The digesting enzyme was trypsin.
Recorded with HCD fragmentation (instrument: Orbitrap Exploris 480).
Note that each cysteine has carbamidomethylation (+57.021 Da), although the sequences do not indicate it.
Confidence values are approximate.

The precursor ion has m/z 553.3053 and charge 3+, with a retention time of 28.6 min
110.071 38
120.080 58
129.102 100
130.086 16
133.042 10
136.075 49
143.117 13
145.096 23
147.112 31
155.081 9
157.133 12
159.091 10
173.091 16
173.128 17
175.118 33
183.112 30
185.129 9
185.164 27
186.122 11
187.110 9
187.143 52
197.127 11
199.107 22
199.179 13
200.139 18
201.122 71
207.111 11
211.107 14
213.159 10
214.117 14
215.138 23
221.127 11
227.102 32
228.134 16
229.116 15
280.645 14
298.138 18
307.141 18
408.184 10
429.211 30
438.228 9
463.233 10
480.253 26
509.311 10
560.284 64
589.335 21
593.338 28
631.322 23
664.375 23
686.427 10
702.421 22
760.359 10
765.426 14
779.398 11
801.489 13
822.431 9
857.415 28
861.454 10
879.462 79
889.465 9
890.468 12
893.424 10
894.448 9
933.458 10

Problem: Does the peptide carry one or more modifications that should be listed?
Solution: Yes. Mods: oxidation on M4.

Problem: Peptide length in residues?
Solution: Length: 15 residues.

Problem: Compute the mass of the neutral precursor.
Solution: 1656.894 Da, obtained as 3 × (m/z − 1.00728).

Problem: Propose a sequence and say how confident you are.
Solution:
1. KLVM(ox)TLVPEAPGVCK [0.99]

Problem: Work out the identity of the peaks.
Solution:
129.102  y1-H2O
130.086  y1-NH3
133.042  imm C(cam)
147.112  y1
280.645  y5²⁺
298.138  internal PEA
307.141  y2
429.211  y8²⁺
463.233  y4
560.284  y5
589.335  b5
631.322  y6
702.421  b6
760.359  y7
801.489  b7
857.415  y8

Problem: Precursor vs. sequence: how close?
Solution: Theory gives m/z 553.3054; the error is then -0.1 ppm.

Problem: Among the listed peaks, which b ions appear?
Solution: b5, b6 and b7.

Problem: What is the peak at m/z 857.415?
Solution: The peak at m/z 857.415 is assigned to y8, which represents the last 8 residues (PEAPGVCK), charge 1+.